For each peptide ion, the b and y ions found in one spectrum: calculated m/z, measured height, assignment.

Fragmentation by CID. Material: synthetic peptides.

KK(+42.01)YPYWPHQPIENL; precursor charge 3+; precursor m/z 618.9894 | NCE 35
947.495; 4 y(8)
908.466; 7 b(6)
863.933; 75 y(13)(2+)
862.433; 100 b(13)(2+)
805.412; 61 b(12)(2+)
740.890; 38 b(11)(2+)
722.387; 3 b(5)
635.822; 3 b(9)(2+)
585.324; 1 y(5)
567.291; 3 y(9)(2+)
559.324; 1 b(4)
488.271; 1 y(4)
474.251; 3 y(8)(2+)
454.737; 14 b(6)(2+)
375.187; 4 y(3)
246.145; 6 y(2)

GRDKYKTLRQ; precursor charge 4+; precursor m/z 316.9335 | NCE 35
620.315; 2 b(5)
517.309; 5 y(4)
457.252; 3 b(4)
416.262; 24 y(3)
404.737; 13 y(6)(2+)
403.235; 1 y(9)(3+)
374.709; 100 b(6)(2+)
373.552; 48 b(9)(3+)
329.157; 13 b(3)
323.206; 1 y(5)(2+)
310.661; 2 b(5)(2+)
303.178; 18 y(2)
283.824; 5 b(7)(3+)
270.161; 4 y(6)(3+)
259.158; 4 y(4)(2+)
250.142; 24 b(6)(3+)
214.130; 2 b(2)
208.634; 3 y(3)(2+)
147.076; 5 y(1)

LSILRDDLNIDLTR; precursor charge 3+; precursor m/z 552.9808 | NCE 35
1040.573; 17 b(9)
926.531; 11 b(8)
844.489; 4 y(7)
813.446; 9 b(7)
772.426; 23 y(13)(2+)
741.912; 4 b(13)(2+)
731.405; 23 y(6)
728.910; 4 y(12)(2+)
698.420; 2 b(6)
691.388; 2 b(12)(2+)
672.367; 9 y(11)(2+)
634.846; 11 b(11)(2+)
617.362; 36 y(5)
615.826; 6 y(10)(2+)
577.332; 21 b(10)(2+)
537.775; 4 y(9)(2+)
520.790; 32 b(9)(2+)
504.278; 100 y(4)
480.261; 4 y(8)(2+)
463.769; 9 b(8)(2+)
422.748; 4 y(7)(2+)
407.227; 4 b(7)(2+)
389.251; 19 y(3)
366.206; 11 y(6)(2+)
314.207; 2 b(3)
309.184; 9 y(5)(2+)
276.167; 4 y(2)

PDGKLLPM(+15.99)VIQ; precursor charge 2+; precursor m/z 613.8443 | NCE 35
1129.629; 2 y(10)
1080.612; 35 b(10)
1014.602; 5 y(9)
967.528; 20 b(9)
868.460; 7 b(8)
829.485; 3 y(7)
721.424; 3 b(7)
716.401; 10 y(6)
624.372; 100 b(6)
603.317; 100 y(5)
540.810; 46 b(10)(2+)
511.287; 13 b(5)
506.264; 2 y(4)
484.268; 33 b(9)(2+)
434.733; 2 b(8)(2+)
398.203; 15 b(4)
359.229; 1 y(3)
270.108; 2 b(3)
260.160; 9 y(2)
213.087; 3 b(2)

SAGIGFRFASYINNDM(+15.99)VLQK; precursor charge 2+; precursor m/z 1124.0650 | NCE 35
1972.959; 25 b(18)
1859.875; 25 b(17)
1613.771; 100 b(15)
1498.744; 12 b(14)
1384.701; 25 b(13)
1340.651; 25 y(11)
1270.658; 100 b(12)
1157.574; 50 b(11)
1090.556; 12 y(9)
1051.012; 12 b(19)(2+)
1045.030; 12 y(18)(2+)
994.510; 25 b(10)
977.472; 50 y(8)
959.978; 12 y(16)(2+)
907.478; 62 b(9)
863.429; 25 y(7)
634.359; 38 y(5)
388.255; 12 y(3)

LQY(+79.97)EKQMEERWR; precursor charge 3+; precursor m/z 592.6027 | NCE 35
1130.459; 2 b(8)
906.425; 2 y(6)
831.858; 9 y(11)(2+)
801.345; 2 b(11)(2+)
775.385; 2 y(5)
767.829; 100 y(10)(2+)
742.317; 2 b(5)
708.305; 1 b(10)(2+)
646.342; 16 y(4)
614.222; 2 b(4)
581.793; 69 y(8)(2+)
565.733; 7 b(8)(2+)
517.299; 9 y(3)
501.212; 1 b(7)(2+)
485.180; 5 b(3)
453.716; 3 y(6)(2+)
388.196; 3 y(5)(2+)
371.662; 3 b(5)(2+)
361.198; 3 y(2)
323.675; 9 y(4)(2+)
259.153; 3 y(3)(2+)
242.150; 6 b(2)
175.119; 1 y(1)

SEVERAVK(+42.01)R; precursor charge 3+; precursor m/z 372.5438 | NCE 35
515.330; 4 y(4)
450.275; 100 y(7)(2+)
400.741; 12 y(6)(2+)
345.224; 2 y(2)
336.219; 3 y(5)(2+)
316.150; 1 b(3)
217.082; 17 b(2)

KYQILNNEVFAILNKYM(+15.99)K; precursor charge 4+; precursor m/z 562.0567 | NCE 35
1003.521; 1 b(8)
856.956; 5 y(14)(2+)
800.414; 18 y(13)(2+)
760.435; 6 b(6)
743.392; 100 y(12)(2+)
706.375; 2 y(17)(3+)
700.371; 1 b(17)(3+)
699.349; 2 y(5)
686.371; 20 y(11)(2+)
621.849; 14 y(10)(2+)
572.315; 41 y(9)(2+)
571.640; 1 y(14)(3+)
551.798; 9 b(9)(2+)
533.945; 22 y(13)(3+)
502.264; 15 b(8)(2+)
498.781; 5 y(8)(2+)
495.931; 15 y(12)(3+)
463.262; 3 y(7)(2+)
437.743; 5 b(7)(2+)
414.902; 2 y(10)(3+)
406.720; 5 y(6)(2+)
381.879; 3 y(9)(3+)
380.721; 19 b(6)(2+)

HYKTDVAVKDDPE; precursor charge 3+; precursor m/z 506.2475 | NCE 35
914.473; 5 b(8)
872.436; 6 y(8)
815.405; 2 b(7)
773.368; 19 y(7)
744.367; 4 b(6)
702.330; 18 y(6)
690.338; 7 y(12)(2+)
685.341; 14 b(12)(2+)
645.299; 10 b(5)
636.815; 100 b(11)(2+)
608.806; 4 y(11)(2+)
603.262; 10 y(5)
579.301; 8 b(10)(2+)
530.272; 3 b(4)
521.788; 3 b(9)(2+)
494.235; 41 y(9)(2+)
475.167; 4 y(4)
457.740; 31 b(8)(2+)
436.722; 3 y(8)(2+)
429.224; 6 b(3)
408.206; 9 b(7)(2+)
387.187; 3 y(7)(2+)
372.687; 18 b(6)(2+)
360.140; 4 y(3)
323.153; 19 b(5)(2+)
302.135; 2 y(5)(2+)
301.130; 7 b(2)
245.113; 46 y(2)

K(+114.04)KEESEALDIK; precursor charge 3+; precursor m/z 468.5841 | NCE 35
916.437; 1 b(7)
845.400; 3 b(6)
775.420; 3 y(7)
716.357; 3 b(5)
688.388; 6 y(6)
629.325; 7 b(4)
581.304; 2 y(10)(2+)
572.778; 100 b(9)(2+)
559.345; 26 y(5)
515.264; 17 b(8)(2+)
500.283; 1 b(3)
488.308; 13 y(4)
458.722; 10 b(7)(2+)
423.204; 15 b(6)(2+)
388.213; 3 y(7)(2+)
375.224; 5 y(3)
371.240; 2 b(2)
358.682; 6 b(5)(2+)
344.697; 1 y(6)(2+)
315.166; 2 b(4)(2+)
280.176; 1 y(5)(2+)
260.197; 64 y(2)
147.113; 3 y(1)

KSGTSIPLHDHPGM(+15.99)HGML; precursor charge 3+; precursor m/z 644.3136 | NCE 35
1357.614; 3 y(12)
1173.601; 1 b(11)
1147.477; 1 y(10)
1036.542; 6 b(10)
1010.418; 4 y(9)
921.515; 3 b(9)
901.919; 100 y(17)(2+)
900.419; 12 b(17)(2+)
895.391; 8 y(8)
858.403; 23 y(16)(2+)
834.899; 6 b(16)(2+)
829.893; 4 y(15)(2+)
806.388; 14 b(15)(2+)
784.456; 8 b(8)
779.369; 6 y(14)(2+)
758.332; 23 y(7)
737.859; 8 b(14)(2+)
735.853; 6 y(13)(2+)
679.311; 12 y(12)(2+)
671.372; 2 b(7)
664.341; 2 b(13)(2+)
661.280; 3 y(6)
635.831; 19 b(12)(2+)
630.784; 4 y(11)(2+)
604.258; 3 y(5)
587.304; 26 b(11)(2+)
574.320; 14 b(6)
518.775; 17 b(10)(2+)
505.713; 4 y(9)(2+)
461.235; 3 b(5)
457.223; 5 y(4)
448.199; 5 y(8)(2+)
379.670; 3 y(7)(2+)
374.203; 1 b(4)
320.164; 2 y(3)
263.142; 1 y(2)
229.115; 1 y(4)(2+)

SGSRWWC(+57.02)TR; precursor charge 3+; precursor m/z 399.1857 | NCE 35
760.353; 1 b(6)
622.277; 6 y(4)
574.273; 3 b(5)
554.759; 50 y(8)(2+)
526.248; 100 y(7)(2+)
482.732; 8 y(6)(2+)
460.695; 3 b(7)(2+)
436.197; 44 y(3)
388.194; 4 b(4)
380.680; 28 b(6)(2+)
311.642; 5 y(4)(2+)
287.640; 3 b(5)(2+)
276.167; 14 y(2)
218.602; 4 y(3)(2+)
175.119; 2 y(1)
145.061; 7 b(2)

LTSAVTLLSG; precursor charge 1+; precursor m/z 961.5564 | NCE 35
886.524; 81 b(9)
848.472; 3 y(9)
799.492; 100 b(8)
747.425; 1 y(8)
686.408; 51 b(7)
573.324; 9 b(6)
490.287; 6 y(5)
472.277; 6 b(5)

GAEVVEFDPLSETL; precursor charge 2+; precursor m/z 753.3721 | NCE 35
1374.642; 2 b(13)
1273.595; 10 b(12)
1248.636; 2 y(11)
1149.567; 20 y(10)
1144.552; 3 b(11)
1057.520; 10 b(10)
1050.499; 100 y(9)
921.456; 23 y(8)
847.383; 20 b(8)
774.388; 45 y(7)
732.356; 50 b(7)
659.361; 30 y(6)
585.288; 17 b(6)
562.308; 2 y(5)
456.245; 48 b(5)
449.224; 7 y(4)
357.177; 15 b(4)
258.108; 4 b(3)
233.150; 2 y(2)